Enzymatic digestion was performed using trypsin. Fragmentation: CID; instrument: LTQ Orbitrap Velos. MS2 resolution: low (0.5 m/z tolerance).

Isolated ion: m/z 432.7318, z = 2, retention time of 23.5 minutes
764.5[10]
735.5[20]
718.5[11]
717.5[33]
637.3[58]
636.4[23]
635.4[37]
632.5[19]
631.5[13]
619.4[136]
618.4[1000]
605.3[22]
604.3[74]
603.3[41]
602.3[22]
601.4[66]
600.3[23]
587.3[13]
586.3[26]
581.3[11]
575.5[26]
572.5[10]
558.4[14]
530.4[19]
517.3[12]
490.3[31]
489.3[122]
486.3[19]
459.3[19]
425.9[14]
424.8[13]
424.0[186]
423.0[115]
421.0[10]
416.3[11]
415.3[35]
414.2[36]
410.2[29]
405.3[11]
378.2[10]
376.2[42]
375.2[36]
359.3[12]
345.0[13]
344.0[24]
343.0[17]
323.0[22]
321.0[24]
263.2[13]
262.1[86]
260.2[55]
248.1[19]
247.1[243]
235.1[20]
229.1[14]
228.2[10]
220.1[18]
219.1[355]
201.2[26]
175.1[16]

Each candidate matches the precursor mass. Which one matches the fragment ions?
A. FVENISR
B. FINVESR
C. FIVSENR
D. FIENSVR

A - FVENISR. The b and y ions that match come to 10 for A, 8 for B, 4 for C and 4 for D.

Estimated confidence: 0.99
Peak assignments:
262.1 → y2+
375.2 → y3+
489.3 → y4+
618.4 → y5+
717.5 → y6+
247.1 → b2+
376.2 → b3+
490.3 → b4+
603.3 → b5+
600.3 → y5-H2O+
601.4 → y5-NH3+
586.3 → b5-NH3+
219.1 → a2+
424.0 → precursor-H2O++
587.3 → b5-NH3+ isotope
602.3 → y5-NH3+ isotope
619.4 → y5+ isotope
718.5 → y6+ isotope